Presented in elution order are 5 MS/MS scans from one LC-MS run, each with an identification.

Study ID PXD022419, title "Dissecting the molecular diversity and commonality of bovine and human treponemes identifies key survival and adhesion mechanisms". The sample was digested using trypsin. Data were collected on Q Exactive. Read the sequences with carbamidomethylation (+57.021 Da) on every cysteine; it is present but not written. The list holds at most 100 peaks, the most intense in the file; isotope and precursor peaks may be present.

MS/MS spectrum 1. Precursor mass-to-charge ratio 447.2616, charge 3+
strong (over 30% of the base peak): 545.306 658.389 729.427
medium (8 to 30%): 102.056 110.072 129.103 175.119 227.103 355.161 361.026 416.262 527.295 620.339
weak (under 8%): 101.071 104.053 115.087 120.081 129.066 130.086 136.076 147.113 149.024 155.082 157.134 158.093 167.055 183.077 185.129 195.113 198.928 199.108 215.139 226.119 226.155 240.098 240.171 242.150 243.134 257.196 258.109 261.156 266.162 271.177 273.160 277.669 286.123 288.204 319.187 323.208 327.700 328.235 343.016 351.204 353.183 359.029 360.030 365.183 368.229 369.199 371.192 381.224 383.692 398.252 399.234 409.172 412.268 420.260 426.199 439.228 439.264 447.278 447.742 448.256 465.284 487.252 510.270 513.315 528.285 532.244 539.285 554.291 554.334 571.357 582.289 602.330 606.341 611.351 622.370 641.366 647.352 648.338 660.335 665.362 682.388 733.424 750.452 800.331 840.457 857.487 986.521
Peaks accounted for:
y1 +R: 175.119
y2 +I: 288.204
y3 +Q: 416.262
y4 +E: 545.306
y5 +L: 658.389
y6 +A: 729.427
y7 +Q: 857.487
y8 +E: 986.521
y10^2 +KP: 606.341
b2 +KK: 257.196
b2^2: 129.103
b4^2 +PE: 242.150
b5 +Q: 611.351
b6 +A: 682.388
y1-NH3: 158.093
y2-NH3: 271.177
y3-H2O: 398.252
y3-NH3: 399.234
y4-H2O: 527.295
y5-NH3: 641.366
y7-NH3: 840.457
b2-NH3: 240.171
b4-H2O: 465.284
b6-NH3: 665.362
int AL-CO: 157.134
int AL: 185.129
int PE-CO: 199.108
int LE-CO: 215.139
int KP: 226.155
int PE: 227.103
int EQ-H2O: 240.098
int LE: 243.134
int EQ: 258.109
int LEQ-H2O: 353.183
int PEQ: 355.161
int LEQ: 371.192
int PEQA: 426.199
int PEQAL: 539.285
imm. Q: 101.071
imm. E: 102.056
Suggested sequence: KKPEQALEQIR [0.99]
Precursor error: +0.8 ppm
Neutral mass: 1338.763 Da

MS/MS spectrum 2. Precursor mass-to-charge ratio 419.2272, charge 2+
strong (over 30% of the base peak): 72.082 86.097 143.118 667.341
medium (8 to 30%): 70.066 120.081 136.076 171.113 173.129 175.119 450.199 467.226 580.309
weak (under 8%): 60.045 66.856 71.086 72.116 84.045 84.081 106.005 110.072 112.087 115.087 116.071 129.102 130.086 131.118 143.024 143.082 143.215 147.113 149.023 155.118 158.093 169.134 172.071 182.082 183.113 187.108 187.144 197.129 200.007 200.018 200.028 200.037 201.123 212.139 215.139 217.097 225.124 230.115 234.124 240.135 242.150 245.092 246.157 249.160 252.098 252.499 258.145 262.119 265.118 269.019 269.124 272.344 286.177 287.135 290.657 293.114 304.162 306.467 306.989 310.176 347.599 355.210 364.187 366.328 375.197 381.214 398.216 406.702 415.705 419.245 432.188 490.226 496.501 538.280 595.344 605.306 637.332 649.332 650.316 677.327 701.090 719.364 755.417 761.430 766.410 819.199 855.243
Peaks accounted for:
y1 +R: 175.119
y2 +E: 304.162
y3 +Y: 467.226
y4 +L: 580.309
y4^2: 290.657
y5 +S: 667.341
y6 +V: 766.410
b2 +AV: 171.113
b3 +S: 258.145
y1-NH3: 158.093
y2-NH3: 287.135
y3-NH3: 450.199
y5-H2O: 649.332
y5-NH3: 650.316
y6-NH3^2: 375.197
b3-H2O: 240.135
a2: 143.118
int SL-CO: 173.129
int SL-H2O: 183.113
int VS: 187.108
int SL: 201.123
int YE-CO: 265.118
int YE: 293.114
int SLY: 364.187
imm. S: 60.045
imm. V: 72.082
imm. E-H2O: 84.045
imm. L/I: 86.097
imm. R-NH3: 112.087
imm. Y: 136.076
Suggested sequence: AVSLYER [0.99]
Precursor error: +0.8 ppm
Neutral mass: 836.440 Da

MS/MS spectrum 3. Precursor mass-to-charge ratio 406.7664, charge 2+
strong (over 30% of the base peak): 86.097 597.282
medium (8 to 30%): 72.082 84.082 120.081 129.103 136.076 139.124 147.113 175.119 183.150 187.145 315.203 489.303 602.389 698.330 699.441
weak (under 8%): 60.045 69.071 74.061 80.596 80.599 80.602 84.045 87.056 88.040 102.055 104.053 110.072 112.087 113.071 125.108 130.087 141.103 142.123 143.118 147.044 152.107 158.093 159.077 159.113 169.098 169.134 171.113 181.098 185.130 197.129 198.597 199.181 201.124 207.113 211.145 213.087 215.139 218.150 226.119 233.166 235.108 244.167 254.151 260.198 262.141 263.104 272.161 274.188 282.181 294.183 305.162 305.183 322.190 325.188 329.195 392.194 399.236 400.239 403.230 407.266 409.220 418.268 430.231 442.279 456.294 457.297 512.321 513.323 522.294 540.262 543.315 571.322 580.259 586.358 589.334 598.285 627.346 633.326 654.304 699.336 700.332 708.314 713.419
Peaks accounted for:
y1 +K: 147.113
y2 +A: 218.150
y3 +S: 305.183
y4 +I: 418.268
y5 +A: 489.303
y6 +L: 602.389
y7 +P: 699.441
b2 +IP: 211.145
y1-H2O: 129.103
y1-NH3: 130.087
y2-NH3: 201.124
a2: 183.150
int AIS-H2O: 254.151
int AIS: 272.161
int PLA: 282.181
imm. S: 60.045
imm. K-NH3: 84.082
imm. L/I: 86.097
Suggested sequence: IPLAISAK [0.99]
Precursor error: +1.9 ppm
Neutral mass: 811.518 Da
Likely co-fragmented peptide: RLEIDSVEVR/3 at m/z 405.90, with y1 175.119, y2 274.188, b3 399.236, y3 403.230, b4 512.321, y5 589.334, b5 627.346

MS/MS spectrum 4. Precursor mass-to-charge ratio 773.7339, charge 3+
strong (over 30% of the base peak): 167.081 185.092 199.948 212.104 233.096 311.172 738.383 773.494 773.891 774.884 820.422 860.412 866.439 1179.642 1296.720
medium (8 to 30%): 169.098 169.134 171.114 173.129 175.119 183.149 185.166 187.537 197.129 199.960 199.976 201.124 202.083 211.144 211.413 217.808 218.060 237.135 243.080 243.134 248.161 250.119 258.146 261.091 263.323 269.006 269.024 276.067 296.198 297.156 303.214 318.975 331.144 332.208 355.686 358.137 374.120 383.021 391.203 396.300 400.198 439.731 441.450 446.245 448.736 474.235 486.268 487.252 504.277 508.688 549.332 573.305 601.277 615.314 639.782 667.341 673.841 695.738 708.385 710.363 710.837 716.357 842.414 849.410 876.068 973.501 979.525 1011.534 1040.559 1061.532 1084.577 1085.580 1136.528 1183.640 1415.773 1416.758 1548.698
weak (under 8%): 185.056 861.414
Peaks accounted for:
y2 +TK: 248.161
y4 +QQ: 504.277
y5 +Y: 667.341
y6 +A: 738.383
y7 +Q: 866.439
y8 +L: 979.525
y10 +SL: 1179.642
y12 +HV: 1415.773
y12^2: 708.385
b2 +EM: 261.091
y4-H2O: 486.268
y4-NH3: 487.252
y7-NH3: 849.410
b2-H2O: 243.080
a2: 233.096
int PNV: 311.172
int YVH: 400.198
int PNVY: 474.235
int PNVYV: 573.305
int PNVYVH: 710.363
Suggested sequence: EMAPNVYVHVSLLQAYQQTK [0.90]
Precursor error: +3.0 ppm
Neutral mass: 2318.180 Da

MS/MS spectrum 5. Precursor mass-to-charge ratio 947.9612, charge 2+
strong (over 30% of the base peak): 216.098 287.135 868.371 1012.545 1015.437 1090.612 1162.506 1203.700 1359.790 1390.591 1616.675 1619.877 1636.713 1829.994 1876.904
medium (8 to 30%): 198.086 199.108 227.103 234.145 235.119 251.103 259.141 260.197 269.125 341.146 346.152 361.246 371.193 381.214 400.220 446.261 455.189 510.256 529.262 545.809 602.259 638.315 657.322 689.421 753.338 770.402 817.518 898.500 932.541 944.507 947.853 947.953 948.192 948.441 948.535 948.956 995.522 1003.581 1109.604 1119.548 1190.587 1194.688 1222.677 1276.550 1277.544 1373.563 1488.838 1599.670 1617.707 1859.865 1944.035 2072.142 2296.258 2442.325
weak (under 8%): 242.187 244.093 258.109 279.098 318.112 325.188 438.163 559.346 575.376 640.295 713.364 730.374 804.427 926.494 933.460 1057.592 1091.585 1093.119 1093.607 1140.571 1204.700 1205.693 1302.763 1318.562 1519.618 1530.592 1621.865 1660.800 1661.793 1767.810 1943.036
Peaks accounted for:
y2 +LK: 260.197
y4 +GE: 446.261
y5 +L: 559.346
y7 +NM: 804.427
y9 +WE: 1119.548
y10 +A: 1190.587
y14: 1660.800
b2 +HP: 235.119
y2-H2O: 242.187
b3-H2O: 346.152
b11-H2O: 1318.562
b14-H2O: 1617.707
y14+i: 1661.793
Suggested sequence: HPENVQAWENMLGELK [0.90]
Precursor error: +1.9 ppm
Neutral mass: 1893.908 Da
Likely co-fragmented peptide: NTAIEQLKNPIMEGVLSADKNTITIK/3 at m/z 947.85, with b2 216.098, b3 287.135, y3 361.246, b4 400.220, b5 529.262, y5 575.376, b6 657.322, y6 689.421, b7 770.402, y7 817.518, b8 898.500, y8 932.541, y9 1003.581, b9 1012.545, y10 1090.612, y11 1203.700, b11 1222.677, y12 1302.763, y13 1359.790, y15 1619.877, y17 1829.994, y18 1944.035, y19 2072.142, y22 2442.325